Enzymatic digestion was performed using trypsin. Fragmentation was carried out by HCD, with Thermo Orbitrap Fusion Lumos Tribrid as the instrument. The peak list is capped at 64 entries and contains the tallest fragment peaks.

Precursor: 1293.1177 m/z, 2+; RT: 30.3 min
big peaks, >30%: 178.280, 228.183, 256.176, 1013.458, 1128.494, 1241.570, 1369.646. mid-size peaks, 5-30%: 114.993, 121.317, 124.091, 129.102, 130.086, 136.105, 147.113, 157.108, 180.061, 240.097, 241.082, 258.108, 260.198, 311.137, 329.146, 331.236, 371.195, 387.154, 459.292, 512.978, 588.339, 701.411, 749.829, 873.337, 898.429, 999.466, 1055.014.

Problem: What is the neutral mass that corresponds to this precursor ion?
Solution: Evaluating 2 × (m/z − 1.00728) gives 2584.221 Da.

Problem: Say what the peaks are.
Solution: y1 +K 147.11 | y2 +I 260.20 | y3 +A 331.24 | y4 +Q 459.29 | y5 +E 588.34 | y6 +I 701.41 | b2 +RV 256.18 | b9 898.43 | b10 +D 1013.46 | b11 +D 1128.49 | b12 +L 1241.57 | b13 +Q 1369.65 | b14^2+ +E 749.83 | b18^2+ 999.47 | y1-H2O 129.10 | y1-NH3 130.09 | a2 228.18 | QE-H2O internal 240.10 | QE internal 258.11 | EQA-H2O internal 311.14 | EQA internal 329.15 | LQE internal 371.20 | QEE internal 387.15

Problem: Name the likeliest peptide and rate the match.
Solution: RVPGQGSSEDDLQEEEQIEQAIK, secure, 99%

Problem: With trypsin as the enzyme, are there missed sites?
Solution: Yes; the enzyme missed 1, after R1.

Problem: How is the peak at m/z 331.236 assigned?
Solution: Ion y3 is the peak at m/z 331.236: the last 3 residues (AIK), charge 1+.

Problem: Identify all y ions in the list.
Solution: y1, y2, y3, y4, y5 and y6.

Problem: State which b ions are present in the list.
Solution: b2, b9, b10, b11, b12, b13, b14 and b18.